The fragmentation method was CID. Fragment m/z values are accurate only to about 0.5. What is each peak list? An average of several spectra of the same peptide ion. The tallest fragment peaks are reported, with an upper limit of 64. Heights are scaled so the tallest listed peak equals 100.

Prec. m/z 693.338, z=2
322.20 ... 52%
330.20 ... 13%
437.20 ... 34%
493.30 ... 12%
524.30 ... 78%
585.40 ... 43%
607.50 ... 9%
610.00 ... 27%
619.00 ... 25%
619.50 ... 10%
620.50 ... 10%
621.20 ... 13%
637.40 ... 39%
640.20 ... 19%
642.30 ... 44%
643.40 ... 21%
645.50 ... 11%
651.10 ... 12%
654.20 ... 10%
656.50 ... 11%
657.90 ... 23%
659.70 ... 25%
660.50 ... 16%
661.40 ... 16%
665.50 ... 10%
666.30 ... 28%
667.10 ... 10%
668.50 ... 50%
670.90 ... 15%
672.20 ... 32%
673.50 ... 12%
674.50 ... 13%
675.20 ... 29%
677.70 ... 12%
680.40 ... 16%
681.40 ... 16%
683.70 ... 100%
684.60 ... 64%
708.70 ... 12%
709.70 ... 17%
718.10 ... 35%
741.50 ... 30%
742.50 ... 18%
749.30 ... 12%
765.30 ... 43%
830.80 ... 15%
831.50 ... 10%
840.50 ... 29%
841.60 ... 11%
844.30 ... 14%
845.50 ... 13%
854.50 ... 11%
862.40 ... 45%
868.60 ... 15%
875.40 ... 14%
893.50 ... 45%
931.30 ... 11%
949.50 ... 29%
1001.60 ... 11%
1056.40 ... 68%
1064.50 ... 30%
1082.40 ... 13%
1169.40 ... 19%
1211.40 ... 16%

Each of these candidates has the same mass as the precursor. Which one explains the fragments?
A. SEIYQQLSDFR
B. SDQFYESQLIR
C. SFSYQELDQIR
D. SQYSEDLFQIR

Candidate A. Totals of matched b and y ions: 17 for A, 1 for B, 4 for C and 2 for D.

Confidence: 99%
Marked peaks:
524.30  y4
1056.40  y8
322.20  y2
893.50  y7
862.40  b7
585.40  y9^2+
765.30  y6
637.40  y5
437.20  y3
1064.50  b9
949.50  b8
875.40  y7-18
330.20  b3
621.20  b5
749.30  b6
493.30  b4